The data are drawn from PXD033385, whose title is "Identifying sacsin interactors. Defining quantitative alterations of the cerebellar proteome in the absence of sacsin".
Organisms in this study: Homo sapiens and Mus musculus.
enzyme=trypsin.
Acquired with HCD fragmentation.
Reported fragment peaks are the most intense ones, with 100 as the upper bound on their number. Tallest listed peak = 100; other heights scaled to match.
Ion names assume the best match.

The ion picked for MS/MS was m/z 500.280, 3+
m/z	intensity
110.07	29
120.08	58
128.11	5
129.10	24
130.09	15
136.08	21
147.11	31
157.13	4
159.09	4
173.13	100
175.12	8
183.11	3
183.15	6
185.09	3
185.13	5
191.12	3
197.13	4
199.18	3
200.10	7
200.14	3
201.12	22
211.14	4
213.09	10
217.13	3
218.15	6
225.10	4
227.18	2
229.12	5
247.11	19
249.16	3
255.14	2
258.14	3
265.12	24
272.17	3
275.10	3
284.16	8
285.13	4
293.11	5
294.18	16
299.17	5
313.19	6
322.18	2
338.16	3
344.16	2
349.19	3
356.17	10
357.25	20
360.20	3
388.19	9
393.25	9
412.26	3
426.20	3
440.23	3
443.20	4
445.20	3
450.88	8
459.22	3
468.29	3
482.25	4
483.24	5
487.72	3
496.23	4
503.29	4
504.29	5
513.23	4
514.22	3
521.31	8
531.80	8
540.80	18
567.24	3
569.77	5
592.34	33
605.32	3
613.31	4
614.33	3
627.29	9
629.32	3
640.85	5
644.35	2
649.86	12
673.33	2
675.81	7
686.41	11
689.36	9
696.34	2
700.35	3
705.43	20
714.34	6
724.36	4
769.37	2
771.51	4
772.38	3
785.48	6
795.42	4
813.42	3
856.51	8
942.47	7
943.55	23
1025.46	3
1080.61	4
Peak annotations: 110.07 is imm H, 120.08 is imm F, 129.10 is y1-H2O, 130.09 is y1-NH3, 147.11 is y1, 157.13 is IA-CO internal, 173.13 is a2, 183.11 is b2-H2O, 183.15 is PI-CO internal, 185.13 is IA internal, 201.12 is b2, 211.14 is PI internal, 225.10 is HS internal, 258.14 is SAV internal, 285.13 is FH internal, 356.17 is AFH internal, 357.25 is y3, 443.20 is AFHS internal, 468.29 is y4-H2O, 531.80 is y10-H2O 2+, 540.80 is y10 2+, 614.33 is y11 2+, 640.85 is y12-H2O 2+, 649.86 is y12 2+, 686.41 is y6, 696.34 is b7-H2O, 785.48 is y7, 795.42 is b8-H2O, 813.42 is b8, 856.51 is y8, 943.55 is y9, 1080.61 is y10
Top candidate: SIAFHSAVSLEPIK [0.99]
Mods: none | Chemical formula: C69H111N17O20 | Monoisotopic mass: 1497.8191 Da | Intensity explained: 53% | Protein: Serine-threonine kinase receptor-associated protein (Strap, Q9Z1Z2) | Protein positions: 205-218 | Species: Mus musculus | Neutral mass: 1497.818 Da | Order not shown by the fragments: S1-I2, S9-E11, P12-I13